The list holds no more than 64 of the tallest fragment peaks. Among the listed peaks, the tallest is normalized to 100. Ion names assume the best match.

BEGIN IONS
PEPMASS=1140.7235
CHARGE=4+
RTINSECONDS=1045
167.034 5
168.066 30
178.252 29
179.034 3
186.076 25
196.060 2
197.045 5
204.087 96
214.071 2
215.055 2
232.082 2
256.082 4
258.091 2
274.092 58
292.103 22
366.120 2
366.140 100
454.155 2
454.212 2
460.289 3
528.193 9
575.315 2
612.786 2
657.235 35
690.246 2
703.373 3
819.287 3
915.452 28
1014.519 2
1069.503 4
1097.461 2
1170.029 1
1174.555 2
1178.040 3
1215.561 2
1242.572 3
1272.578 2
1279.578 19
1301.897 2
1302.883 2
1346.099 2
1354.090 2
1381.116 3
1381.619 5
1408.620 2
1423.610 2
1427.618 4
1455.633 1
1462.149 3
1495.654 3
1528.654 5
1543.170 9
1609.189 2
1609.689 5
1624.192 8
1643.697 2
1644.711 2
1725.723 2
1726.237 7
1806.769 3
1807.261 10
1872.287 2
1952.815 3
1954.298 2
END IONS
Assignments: ox HexNAc-2H2O 168.066, ox HexNAc-H2O 186.076, ox HexNAc 204.087, ox NeuAc-H2O 274.092, ox NeuAc 292.103, ox HexHexNAc 366.140, y4 460.289, ox Hex2HexNAc 528.193, y5 575.315, ox HexHexNAcNeuAc 657.235, y6 703.373, y8 915.452, y9 1014.519, y10 1174.555, Y0 2+ 1178.040, Y1 2+ 1279.578, Y2 2+ 1381.116, Y2 2+ M+1 1381.619, y12 1408.620, b13-NH3 1423.610, Y3 2+ 1462.149, y13 1495.654, Y4 2+ 1543.170, Y5 2+ 1624.192
Best match: GLTFQQN(+2204.77)ASSM(+15.99)C(+57.02)VPDQDTAIR (probable)
Modified residues: an N-glycan of composition HexNAc4Hex5NeuAc2 on N7, oxidation on M11 and carbamidomethylation on C12; Molecular formula: C180H291N35O97S2; Theoretical neutral mass: 4558.8355 Da; Mass error: +6.4 ppm; Bond coverage: 8 of 20; Precursor neutral mass: 4558.865 Da; Order not shown by the fragments: G1-A8, S10-M11, P14-D15, T18-R21

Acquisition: Taxonomy: Homo sapiens. Protease: trypsin. The instrument was Orbitrap Fusion Lumos, and the fragmentation method was HCD.